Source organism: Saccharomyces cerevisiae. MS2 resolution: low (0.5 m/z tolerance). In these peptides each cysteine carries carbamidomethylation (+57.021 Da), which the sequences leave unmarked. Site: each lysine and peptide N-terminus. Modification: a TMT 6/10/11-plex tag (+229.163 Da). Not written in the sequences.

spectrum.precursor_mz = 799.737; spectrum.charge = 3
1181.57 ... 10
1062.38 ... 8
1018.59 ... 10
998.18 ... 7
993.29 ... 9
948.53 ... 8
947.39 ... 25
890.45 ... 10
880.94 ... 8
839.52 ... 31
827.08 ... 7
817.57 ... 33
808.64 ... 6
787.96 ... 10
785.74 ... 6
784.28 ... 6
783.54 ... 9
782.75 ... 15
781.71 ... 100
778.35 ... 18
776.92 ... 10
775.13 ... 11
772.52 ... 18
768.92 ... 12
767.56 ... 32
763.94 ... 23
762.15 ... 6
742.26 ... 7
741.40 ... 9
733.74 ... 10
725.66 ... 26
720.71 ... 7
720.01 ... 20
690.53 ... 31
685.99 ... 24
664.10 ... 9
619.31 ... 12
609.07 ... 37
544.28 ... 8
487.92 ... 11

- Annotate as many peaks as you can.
  - y5, 619.31
- y8 +NLT, 947.39
- y9 +A, 1018.59
- y10 +Y, 1181.57
- y13²⁺ +LLE, 768.92
- y14²⁺ +P, 817.57
- b6²⁺, 487.92
- b7²⁺ +L, 544.28
- b8²⁺ +E, 609.07
- b9²⁺ +Y, 690.53
- b10²⁺ +A, 725.66
- b12²⁺ +NL, 839.52
- b13²⁺ +T, 890.45
- b15²⁺ +SE, 998.18
- b16²⁺ +E, 1062.38
- b13-H2O²⁺, 880.94
- y8+i, 948.53

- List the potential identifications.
  YM[Oxidation]HSPLLEYANLTSEEVR
Assignment confidence: 99%

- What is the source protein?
  Transcription elongation factor SPT6 (SPT6, P23615), residues 883 to 900.

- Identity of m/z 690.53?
  m/z 690.53 is b9²⁺: the first 9 residues (YMHSPLLEY), charge 2+.